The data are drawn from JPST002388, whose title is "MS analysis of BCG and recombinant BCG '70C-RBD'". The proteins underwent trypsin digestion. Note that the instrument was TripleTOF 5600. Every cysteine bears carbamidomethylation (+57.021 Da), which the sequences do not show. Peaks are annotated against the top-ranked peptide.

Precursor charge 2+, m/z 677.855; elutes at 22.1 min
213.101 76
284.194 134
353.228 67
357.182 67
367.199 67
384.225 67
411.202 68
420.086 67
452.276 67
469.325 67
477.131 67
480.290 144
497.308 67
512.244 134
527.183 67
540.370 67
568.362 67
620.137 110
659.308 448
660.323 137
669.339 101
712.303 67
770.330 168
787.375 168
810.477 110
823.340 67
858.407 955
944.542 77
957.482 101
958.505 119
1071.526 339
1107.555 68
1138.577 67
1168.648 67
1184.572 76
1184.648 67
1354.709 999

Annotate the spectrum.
[(411.202, "y3 +M[+31.9898]TK"), (512.244, "y4 +T"), (659.308, "y5 +F"), (787.375, "y6 +Q"), (858.407, "y7 +A"), (957.482, "y8 +V"), (1071.526, "y9 +N"), (1184.572, "y10 +I"), (284.194, "b3 +GLI"), (497.308, "b5 +NV"), (568.362, "b6 +A"), (944.542, "b9 +QFT"), (1107.555, "b10 +M[+31.9898]"), (770.330, "y6-NH3"), (480.290, "b5-NH3"), (469.325, "a5"), (669.339, "p-NH3 2+"), (1354.709, "p"), (660.323, "y5 isotope")]

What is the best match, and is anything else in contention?
GLINVAQFTM[+31.9898]TK
Confidence: high